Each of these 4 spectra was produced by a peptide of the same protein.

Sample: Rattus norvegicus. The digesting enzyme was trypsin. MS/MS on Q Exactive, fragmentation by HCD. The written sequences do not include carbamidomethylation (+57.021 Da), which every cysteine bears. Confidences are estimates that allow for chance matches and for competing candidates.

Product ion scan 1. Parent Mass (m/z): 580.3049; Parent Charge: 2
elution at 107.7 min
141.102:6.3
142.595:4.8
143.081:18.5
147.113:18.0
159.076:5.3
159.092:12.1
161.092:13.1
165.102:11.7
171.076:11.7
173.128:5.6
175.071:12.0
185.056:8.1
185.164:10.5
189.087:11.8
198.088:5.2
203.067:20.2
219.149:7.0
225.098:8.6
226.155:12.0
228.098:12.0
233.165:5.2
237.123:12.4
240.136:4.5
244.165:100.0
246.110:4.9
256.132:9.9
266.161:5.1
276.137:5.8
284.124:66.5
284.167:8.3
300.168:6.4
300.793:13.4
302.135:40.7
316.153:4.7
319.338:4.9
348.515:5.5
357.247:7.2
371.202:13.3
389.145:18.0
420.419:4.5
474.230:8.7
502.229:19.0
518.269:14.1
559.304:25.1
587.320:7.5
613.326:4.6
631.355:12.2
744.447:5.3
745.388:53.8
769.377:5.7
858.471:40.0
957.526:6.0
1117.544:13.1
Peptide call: DSVLWSDIPK, 99%
Peak identities: {"y1": 147.113, "immonium W": 159.092, "a2": 175.071, "b2-H2O": 185.056, "b2": 203.067, "y2-H2O": 226.155, "y2": 244.165, "b3-H2O": 284.124, "int. LW": 300.168, "b3": 302.135, "int. SDI": 316.153, "y3": 357.247, "int. WSD": 389.145, "int. LWSD": 502.229, "y5": 559.304, "y6": 745.388, "y7": 858.471}
Another precursor seems to contribute: STGVFQDEELLFSHK, charge 3, m/z 579.62; its peaks: b2 189.087, b3 246.110, y3 371.202, y4 518.269, y5 631.355, y9 1117.544

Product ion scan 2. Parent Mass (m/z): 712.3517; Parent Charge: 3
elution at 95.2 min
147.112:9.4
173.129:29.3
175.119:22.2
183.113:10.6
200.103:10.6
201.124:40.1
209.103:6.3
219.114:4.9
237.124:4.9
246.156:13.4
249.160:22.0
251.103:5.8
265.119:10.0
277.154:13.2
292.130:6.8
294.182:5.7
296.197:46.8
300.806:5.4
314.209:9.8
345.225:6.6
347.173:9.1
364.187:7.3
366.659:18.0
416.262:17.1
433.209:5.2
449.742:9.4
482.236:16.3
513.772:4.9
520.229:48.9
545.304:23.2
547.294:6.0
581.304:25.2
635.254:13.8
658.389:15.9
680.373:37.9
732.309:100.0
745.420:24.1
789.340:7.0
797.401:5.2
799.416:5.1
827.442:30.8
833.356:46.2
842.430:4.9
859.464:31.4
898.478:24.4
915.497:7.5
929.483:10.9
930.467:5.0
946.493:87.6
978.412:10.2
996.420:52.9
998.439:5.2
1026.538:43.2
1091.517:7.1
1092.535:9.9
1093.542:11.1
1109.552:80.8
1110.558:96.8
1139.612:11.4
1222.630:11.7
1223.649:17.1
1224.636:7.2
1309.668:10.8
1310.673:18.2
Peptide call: TATHAVVFAQLYTPDGQCR, 99%
Peak identities: {"y1": 175.119, "int. FAQ": 347.173, "y6++": 366.659, "b9++": 449.742, "b5": 482.236, "b10++": 513.772, "y4": 520.229, "b6": 581.304, "y5": 635.254, "b7": 680.373, "y6": 732.309, "b8": 827.442, "y7": 833.356, "b9": 898.478, "y8-H2O": 978.412, "y8": 996.420, "b10": 1026.538, "b11": 1139.612}
Another precursor seems to contribute: ISIYSNSIEAVAR, charge 2, m/z 711.88; its peaks: b2 201.124, y2 246.156, b3 314.209, y3 345.225, y4 416.262, y5 545.304, y6 658.389, y7 745.420, y8 859.464, y9 946.493, y10 1109.552, y12 1309.668

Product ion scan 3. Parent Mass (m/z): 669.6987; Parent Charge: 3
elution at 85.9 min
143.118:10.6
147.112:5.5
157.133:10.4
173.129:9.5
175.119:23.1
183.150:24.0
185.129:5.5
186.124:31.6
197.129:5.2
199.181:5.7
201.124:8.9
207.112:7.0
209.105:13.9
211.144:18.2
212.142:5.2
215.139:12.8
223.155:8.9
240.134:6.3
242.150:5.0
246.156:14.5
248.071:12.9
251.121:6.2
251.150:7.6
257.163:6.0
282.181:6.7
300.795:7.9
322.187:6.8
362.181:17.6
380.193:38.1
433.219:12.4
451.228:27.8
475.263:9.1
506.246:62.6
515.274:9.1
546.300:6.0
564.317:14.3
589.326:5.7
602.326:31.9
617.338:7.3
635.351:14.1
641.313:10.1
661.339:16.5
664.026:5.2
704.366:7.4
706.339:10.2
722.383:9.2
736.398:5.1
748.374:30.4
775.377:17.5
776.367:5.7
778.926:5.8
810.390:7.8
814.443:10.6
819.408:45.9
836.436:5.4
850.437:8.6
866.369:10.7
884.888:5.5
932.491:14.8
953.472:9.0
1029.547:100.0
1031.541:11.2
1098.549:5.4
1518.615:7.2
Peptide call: EIHALASAGKPLASWTAQR, 99%
Peak identities: {"int. AL-CO": 157.133, "y1": 175.119, "int. PL-CO": 183.150, "int. AL": 185.129, "int. GK": 186.124, "int. HA": 209.105, "int. PL": 211.144, "a2": 215.139, "int. IH-CO": 223.155, "int. IH": 251.150, "int. AGK": 257.163, "int. PLA": 282.181, "int. IHA": 322.187, "b3-H2O": 362.181, "b3": 380.193, "b4-H2O": 433.219, "b4": 451.228, "y4": 475.263, "y9++": 515.274, "b5-H2O": 546.300, "b5": 564.317, "b6-H2O": 617.338, "b6": 635.351, "y5": 661.339, "parent-NH3+++": 664.026, "b7-H2O": 704.366, "b7": 722.383, "y6": 748.374, "y15++": 778.926, "y16++": 814.443, "y7": 819.408, "b9": 850.437, "y8": 932.491, "y9": 1029.547}

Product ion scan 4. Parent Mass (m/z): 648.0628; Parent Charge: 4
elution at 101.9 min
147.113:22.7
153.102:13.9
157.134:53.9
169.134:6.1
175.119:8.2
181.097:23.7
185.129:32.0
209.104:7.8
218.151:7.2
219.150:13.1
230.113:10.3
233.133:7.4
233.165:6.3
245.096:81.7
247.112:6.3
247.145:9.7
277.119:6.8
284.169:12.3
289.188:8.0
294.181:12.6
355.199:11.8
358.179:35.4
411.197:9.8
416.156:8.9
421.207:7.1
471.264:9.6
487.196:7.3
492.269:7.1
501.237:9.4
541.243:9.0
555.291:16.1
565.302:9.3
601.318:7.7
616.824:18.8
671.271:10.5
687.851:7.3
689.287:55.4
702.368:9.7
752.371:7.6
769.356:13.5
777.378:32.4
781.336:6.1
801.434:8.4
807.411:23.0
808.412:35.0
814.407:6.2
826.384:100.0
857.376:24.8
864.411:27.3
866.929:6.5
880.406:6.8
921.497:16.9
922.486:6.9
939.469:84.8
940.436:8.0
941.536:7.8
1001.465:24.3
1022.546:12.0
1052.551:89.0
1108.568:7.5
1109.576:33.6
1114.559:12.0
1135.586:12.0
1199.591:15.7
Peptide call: TTAHYDPATQEFILHSPDFEAAK, 99%
Peak identities: {"y1": 147.113, "y2": 218.151, "y3": 289.188, "b4": 411.197, "int. HYD": 416.156, "int. AHYD": 487.196, "y9++": 501.237, "y5": 565.302, "b6-H2O": 671.271, "y12++": 687.851, "b6": 689.287, "y13++": 752.371, "y7": 777.378, "y14-H2O++": 807.411, "b8": 857.376, "y8": 864.411, "y15++": 866.929, "y9": 1001.465, "y10": 1114.559}

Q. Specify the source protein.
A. Peroxisomal acyl-coenzyme A oxidase 3 (Acox3, Q63448).

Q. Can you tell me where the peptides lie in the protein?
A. DSVLWSDIPK (9-18), TTAHYDPATQEFILHSPDFEAAK (172-194), TATHAVVFAQLYTPDGQCR (203-221), EIHALASAGKPLASWTAQR (399-417).

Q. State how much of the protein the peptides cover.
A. 71 of 700 residues; coverage 10%.